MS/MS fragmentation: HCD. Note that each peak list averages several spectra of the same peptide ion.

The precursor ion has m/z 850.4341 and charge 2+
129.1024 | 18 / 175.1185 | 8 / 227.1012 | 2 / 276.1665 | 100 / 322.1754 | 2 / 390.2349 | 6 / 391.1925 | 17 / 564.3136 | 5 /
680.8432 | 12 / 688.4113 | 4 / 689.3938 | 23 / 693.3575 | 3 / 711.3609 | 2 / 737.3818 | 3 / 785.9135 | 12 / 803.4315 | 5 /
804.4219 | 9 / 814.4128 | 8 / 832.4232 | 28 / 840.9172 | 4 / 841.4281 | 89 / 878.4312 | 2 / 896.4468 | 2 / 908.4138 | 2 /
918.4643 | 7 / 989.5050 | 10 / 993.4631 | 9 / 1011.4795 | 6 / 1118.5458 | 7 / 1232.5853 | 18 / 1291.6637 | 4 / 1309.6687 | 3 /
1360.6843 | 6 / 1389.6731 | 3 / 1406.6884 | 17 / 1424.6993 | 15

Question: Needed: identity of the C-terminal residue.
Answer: R (arginine).

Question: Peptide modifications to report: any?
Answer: Yes, the peptide carries deamidation on N9 and deamidation on N13.

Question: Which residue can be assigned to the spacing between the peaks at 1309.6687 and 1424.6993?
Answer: Spacing 115.0306 -> asparagine (N) with deamidation, residue mass 115.0269.

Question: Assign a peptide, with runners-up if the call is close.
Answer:
* EPIKNEANN(+0.98)GLKN(+0.98)TR | 0.99

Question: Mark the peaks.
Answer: y1 = 175.1185 | y2 = 276.1665 | y3 = 391.1925 | y6 = 689.3938 | y7 = 804.4219 | y8 = 918.4643 | y9 = 989.5050 | y10 = 1118.5458 | y11 = 1232.5853 | y12 = 1360.6843 | y12^2+ = 680.8432 | y13^2+ = 737.3818 | y14^2+ = 785.9135 | b2 = 227.1012 | b6 = 711.3609 | b8 = 896.4468 | b9 = 1011.4795 | b12 = 1309.6687 | b13 = 1424.6993 | b3-H2O = 322.1754 | b5-H2O = 564.3136 | b6-H2O = 693.3575 | b8-H2O = 878.4312 | b9-H2O = 993.4631 | b12-H2O = 1291.6637 | b13-H2O = 1406.6884 | precursor-H2O^2+ = 841.4281

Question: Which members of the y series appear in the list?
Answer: y1, y2, y3, y6, y7, y8, y9, y10, y11, y12, y13 and y14.

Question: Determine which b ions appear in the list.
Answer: b2, b6, b8, b9, b12 and b13.